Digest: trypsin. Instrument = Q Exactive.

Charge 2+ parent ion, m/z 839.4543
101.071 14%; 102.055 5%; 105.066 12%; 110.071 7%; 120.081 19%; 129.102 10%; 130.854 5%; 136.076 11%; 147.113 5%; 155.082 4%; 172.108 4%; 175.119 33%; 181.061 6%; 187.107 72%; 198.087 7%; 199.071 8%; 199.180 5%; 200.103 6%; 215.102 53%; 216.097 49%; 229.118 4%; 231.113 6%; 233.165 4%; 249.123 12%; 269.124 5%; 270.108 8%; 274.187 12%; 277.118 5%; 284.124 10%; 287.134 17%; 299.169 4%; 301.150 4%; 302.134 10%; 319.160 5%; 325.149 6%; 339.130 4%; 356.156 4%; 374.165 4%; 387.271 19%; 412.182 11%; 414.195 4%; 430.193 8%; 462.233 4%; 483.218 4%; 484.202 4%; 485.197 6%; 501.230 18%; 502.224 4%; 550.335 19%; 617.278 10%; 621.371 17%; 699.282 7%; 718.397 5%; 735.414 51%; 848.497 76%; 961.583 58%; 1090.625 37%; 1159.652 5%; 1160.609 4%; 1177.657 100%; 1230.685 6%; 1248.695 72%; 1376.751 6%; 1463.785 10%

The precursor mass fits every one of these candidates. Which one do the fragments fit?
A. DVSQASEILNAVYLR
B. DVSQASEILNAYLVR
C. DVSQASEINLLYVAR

Choice B, DVSQASEILNAYLVR. Matched b and y fragment ions: 15 for A, 17 for B and 13 for C.

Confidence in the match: probable
Peak identities: y1 +R 175.119; y2 +V 274.187; y3 +L 387.271; y4 +Y 550.335; y5 +A 621.371; y6 +N 735.414; y7 +L 848.497; y8 +I 961.583; y9 +E 1090.625; y10 +S 1177.657; y11 +A 1248.695; y12 +Q 1376.751; y13 +S 1463.785; b2 +DV 215.102; b3 +S 302.134; b4 +Q 430.193; b5 +A 501.230; y10-H2O 1159.652; y11-H2O 1230.685; b3-H2O 284.124; b4-H2O 412.182; b5-H2O 483.218; b5-NH3 484.202; a2 187.107; QA-CO internal 172.108; SQ-H2O internal 198.087; QA internal 200.103; SQ internal 216.097; SQA-H2O internal 269.124; SQA internal 287.134; LNA internal 299.169; SQAS internal 374.165; LNAY internal 462.233; imm(Q) 101.071; imm(E) 102.055; imm(Y) 136.076